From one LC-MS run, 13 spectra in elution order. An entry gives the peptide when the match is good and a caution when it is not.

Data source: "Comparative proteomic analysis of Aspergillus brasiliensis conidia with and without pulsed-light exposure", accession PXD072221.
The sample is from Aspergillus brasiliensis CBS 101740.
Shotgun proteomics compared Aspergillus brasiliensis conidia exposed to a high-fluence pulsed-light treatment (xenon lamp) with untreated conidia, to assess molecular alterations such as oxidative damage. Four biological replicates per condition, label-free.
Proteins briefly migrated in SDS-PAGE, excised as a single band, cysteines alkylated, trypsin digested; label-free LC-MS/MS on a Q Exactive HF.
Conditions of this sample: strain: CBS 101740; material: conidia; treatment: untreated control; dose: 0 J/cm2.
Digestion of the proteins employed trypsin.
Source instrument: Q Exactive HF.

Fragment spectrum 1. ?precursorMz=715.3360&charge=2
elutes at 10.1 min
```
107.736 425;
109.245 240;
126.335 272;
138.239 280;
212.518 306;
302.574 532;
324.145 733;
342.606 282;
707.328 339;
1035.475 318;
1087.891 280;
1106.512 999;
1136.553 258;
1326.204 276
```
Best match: WHAC[+57.0215]ISQRDEK - tentative
Observed mass: 1428.657 Da
Fragment matches: y8 1035.475; y9 1106.512; b2 324.145

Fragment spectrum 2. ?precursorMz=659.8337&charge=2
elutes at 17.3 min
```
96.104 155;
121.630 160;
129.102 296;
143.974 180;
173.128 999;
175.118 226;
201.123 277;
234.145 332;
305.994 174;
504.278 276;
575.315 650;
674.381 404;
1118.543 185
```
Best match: SLSDNQVAAQASK - fairly confident
Formula: C53H91N17O22
Precursor error: +0.3 ppm
Explained intensity: 79%
Species: Aspergillus brasiliensis
Observed mass: 1317.653 Da
Order not shown by the fragments: S1-L2, S3-Q6, A9-A11, S12-K13
Fragment matches: y2 234.145; y5 504.278; y6 575.315; y7 674.381; y11 1118.543; b2 201.123; y1-H2O 129.102; a2 173.128

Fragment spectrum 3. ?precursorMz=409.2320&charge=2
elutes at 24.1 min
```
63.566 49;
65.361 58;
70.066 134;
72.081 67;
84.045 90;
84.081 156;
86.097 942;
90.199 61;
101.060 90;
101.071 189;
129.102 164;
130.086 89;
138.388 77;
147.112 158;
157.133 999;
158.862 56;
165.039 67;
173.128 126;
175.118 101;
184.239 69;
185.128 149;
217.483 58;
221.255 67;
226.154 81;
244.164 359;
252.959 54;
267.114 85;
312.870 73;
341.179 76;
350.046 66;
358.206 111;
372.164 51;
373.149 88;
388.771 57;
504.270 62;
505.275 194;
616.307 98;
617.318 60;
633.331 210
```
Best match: ALQFNPK - confident
Formula: C38H60N10O10
Precursor error: +0.1 ppm
Explained intensity: 73%
Species: Aspergillus brasiliensis
Observed mass: 816.449 Da
Order not shown by the fragments: A1-L2
Fragment matches: y1 147.112; y2 244.164; y3 358.206; y4 505.275; y5 633.331; b2 185.128; y1-H2O 129.102; y1-NH3 130.086; y2-H2O 226.154; y3-NH3 341.179; y5-NH3 616.307; a2 157.133; Imm-P 70.066; Imm-Q-NH3 84.045; Imm-K-NH3 84.081; Imm-L/I 86.097; Imm-Q 101.071

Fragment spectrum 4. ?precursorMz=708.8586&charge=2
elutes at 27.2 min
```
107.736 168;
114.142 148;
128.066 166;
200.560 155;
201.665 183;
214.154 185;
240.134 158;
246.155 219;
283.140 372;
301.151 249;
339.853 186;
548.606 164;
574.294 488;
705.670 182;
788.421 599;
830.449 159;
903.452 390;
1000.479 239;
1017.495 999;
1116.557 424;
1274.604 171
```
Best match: AAGTVNDTLAQEAR - fairly confident
Formula: C57H97N19O23
Precursor error: +1.5 ppm
Explained intensity: 66%
Species: Aspergillus brasiliensis
Observed mass: 1415.703 Da
Order not shown by the fragments: A1-T4, T8-L9, A10-E12, A13-R14
Fragment matches: y2 246.155; y5 574.294; y7 788.421; y8 903.452; y9 1017.495; y10 1116.557; b4 301.151; y9-NH3 1000.479; b4-H2O 283.140

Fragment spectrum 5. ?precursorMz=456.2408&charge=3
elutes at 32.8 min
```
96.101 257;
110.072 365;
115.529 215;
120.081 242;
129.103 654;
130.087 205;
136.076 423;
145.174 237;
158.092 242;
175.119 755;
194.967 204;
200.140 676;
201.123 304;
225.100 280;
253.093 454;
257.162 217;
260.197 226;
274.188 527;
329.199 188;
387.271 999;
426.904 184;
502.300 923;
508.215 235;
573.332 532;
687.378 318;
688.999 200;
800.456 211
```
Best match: NLDHSINADIVR - confident
Formula: C57H95N19O20
Precursor error: +0.4 ppm
Explained intensity: 66%
Species: Aspergillus brasiliensis
Observed mass: 1365.701 Da
Order not shown by the fragments: N1-S5
Fragment matches: y1 175.119; y2 274.188; y3 387.271; y4 502.300; y5 573.332; y6 687.378; y7 800.456; y1-NH3 158.092; y2-NH3 257.162; a2 200.140; SI internal 201.123; HS internal 225.100; DH internal 253.093; Imm-H 110.072

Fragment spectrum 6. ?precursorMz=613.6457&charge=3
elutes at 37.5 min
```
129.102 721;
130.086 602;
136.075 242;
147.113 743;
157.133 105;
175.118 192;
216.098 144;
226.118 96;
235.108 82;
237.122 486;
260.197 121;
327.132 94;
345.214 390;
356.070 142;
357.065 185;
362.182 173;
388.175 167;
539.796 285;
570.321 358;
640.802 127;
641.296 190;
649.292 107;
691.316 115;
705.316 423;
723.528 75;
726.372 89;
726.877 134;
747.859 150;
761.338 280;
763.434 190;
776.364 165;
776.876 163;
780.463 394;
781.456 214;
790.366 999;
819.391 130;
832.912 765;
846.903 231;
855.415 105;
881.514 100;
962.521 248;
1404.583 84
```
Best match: AC[+57.0215]RPFEYRAEELGLK - fairly confident
Formula: C81H127N23O24S
Precursor error: +0.4 ppm
Explained intensity: 48%
Species: Aspergillus brasiliensis
Observed mass: 1837.915 Da
Order not shown by the fragments: A1-R3, P4-E6, Y7-E10, L12-G13
Fragment matches: y1 147.113; y2 260.197; y9²⁺ 539.796; y12²⁺ 726.372; b3 388.175; b6 761.338; b10²⁺ 640.802; b11²⁺ 705.316; b13²⁺ 790.366; b14²⁺ 846.903; y1-H2O 129.102; y1-NH3 130.086; Imm-Y 136.075; y12²⁺ isotope 726.877

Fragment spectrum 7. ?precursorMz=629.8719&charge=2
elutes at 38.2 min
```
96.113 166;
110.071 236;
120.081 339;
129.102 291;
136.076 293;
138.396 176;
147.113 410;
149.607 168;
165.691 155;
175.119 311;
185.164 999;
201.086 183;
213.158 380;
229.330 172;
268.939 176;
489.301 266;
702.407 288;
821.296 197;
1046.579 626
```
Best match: LVSSAVNVTLQK - fairly confident
Formula: C55H99N15O18
Precursor error: -0.0 ppm
Explained intensity: 56%
Species: Aspergillus brasiliensis
Observed mass: 1257.729 Da
Order not shown by the fragments: L1-V2, S3-V6, N7-V8, T9-Q11
Fragment matches: y1 147.113; y4 489.301; y6 702.407; y10 1046.579; b2 213.158; y1-H2O 129.102; a2 185.164

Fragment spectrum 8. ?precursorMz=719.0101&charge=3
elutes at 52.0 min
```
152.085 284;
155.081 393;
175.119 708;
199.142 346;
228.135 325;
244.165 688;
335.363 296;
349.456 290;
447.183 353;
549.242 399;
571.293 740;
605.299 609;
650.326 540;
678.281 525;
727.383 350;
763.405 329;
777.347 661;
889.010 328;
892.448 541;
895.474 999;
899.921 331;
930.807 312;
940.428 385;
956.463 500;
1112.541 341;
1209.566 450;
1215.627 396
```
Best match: VHDHLLLEEEYVENMER - fairly confident
Formula: C93H143N25O32S
Precursor error: +1.5 ppm
Explained intensity: 22%
Species: Aspergillus brasiliensis
Observed mass: 2154.008 Da
Order not shown by the fragments: V1-E10, N14-E16
Fragment matches: y1 175.119; y4 549.242; y5 678.281; y6 777.347; y7 940.428

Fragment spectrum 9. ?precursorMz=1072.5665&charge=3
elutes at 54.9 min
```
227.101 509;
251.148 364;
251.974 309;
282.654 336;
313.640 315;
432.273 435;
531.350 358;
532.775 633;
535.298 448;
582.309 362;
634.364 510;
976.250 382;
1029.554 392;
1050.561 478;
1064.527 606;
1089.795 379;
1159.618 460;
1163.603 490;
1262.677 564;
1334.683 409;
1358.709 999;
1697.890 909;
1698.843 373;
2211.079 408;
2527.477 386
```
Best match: IHNAVVSSQGAVVAANPEISLNQEQQVATIK - fairly confident
Formula: C138H231N41O47
Precursor error: -5.3 ppm
Explained intensity: 68%
Species: Aspergillus brasiliensis
Observed mass: 3214.678 Da
Order not shown by the fragments: I1-H2, N3-V5, S7-A11, A14-N16, P17-I19, S20-L21, N22-Q26, A28-K31
Fragment matches: y4 432.273; y5 531.350; y12 1358.709; y15 1697.890; b2 251.148; b5 535.298; b6 634.364; b11 1064.527; b11²⁺ 532.775; b12 1163.603; b12²⁺ 582.309; b13 1262.677; b21²⁺ 1029.554; b26-NH3²⁺ 1334.683; PE internal 227.101

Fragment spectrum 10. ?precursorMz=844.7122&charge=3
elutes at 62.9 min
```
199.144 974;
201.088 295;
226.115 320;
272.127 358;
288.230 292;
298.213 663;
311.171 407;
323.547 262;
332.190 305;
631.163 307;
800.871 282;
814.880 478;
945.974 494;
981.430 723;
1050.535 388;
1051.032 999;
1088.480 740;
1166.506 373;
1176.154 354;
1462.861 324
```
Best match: EAGVDVSEQERFENDFTTAMEK - tentative
Observed mass: 2531.115 Da
Fragment matches: y16²⁺ 981.430; y18²⁺ 1088.480; y20²⁺ 1166.506; b2 201.088

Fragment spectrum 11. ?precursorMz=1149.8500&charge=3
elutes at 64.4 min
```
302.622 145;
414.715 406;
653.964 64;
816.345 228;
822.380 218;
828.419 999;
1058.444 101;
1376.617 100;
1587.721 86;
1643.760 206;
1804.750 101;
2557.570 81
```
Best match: FKPLDTTTDGFEC[+57.0215]EYPGLGNDFDPPSEKDR - tentative
Observed mass: 3446.528 Da
Fragment matches: y7 828.419; y7²⁺ 414.715; y12 1376.617; y15 1643.760; y15²⁺ 822.380; b15 1804.750

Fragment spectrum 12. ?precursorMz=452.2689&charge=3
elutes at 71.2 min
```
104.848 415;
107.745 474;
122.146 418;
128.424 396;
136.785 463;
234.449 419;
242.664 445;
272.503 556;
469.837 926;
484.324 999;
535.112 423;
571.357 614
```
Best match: LTLVEDISPIVR - tentative
Observed mass: 1353.785 Da
Fragment matches: y4 484.324; y4²⁺ 242.664; y5 571.357

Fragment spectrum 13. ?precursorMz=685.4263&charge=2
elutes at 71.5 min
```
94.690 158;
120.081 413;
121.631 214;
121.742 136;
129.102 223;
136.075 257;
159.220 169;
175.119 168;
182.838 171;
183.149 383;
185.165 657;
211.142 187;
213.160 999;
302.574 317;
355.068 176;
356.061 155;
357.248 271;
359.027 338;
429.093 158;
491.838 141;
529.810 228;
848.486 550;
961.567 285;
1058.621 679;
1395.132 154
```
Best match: LVVPIGAVYTPLK - fairly confident
Formula: C67H112N14O16
Precursor error: -0.0 ppm
Explained intensity: 62%
Species: Aspergillus brasiliensis
Observed mass: 1368.838 Da
Order not shown by the fragments: L1-V2, G6-T10, P11-K13
Fragment matches: y3 357.248; y8 848.486; y9 961.567; y10 1058.621; y10²⁺ 529.810; b2 213.160; y1-H2O 129.102; a2 185.165; PI-CO internal 183.149; PI internal 211.142; Imm-Y 136.075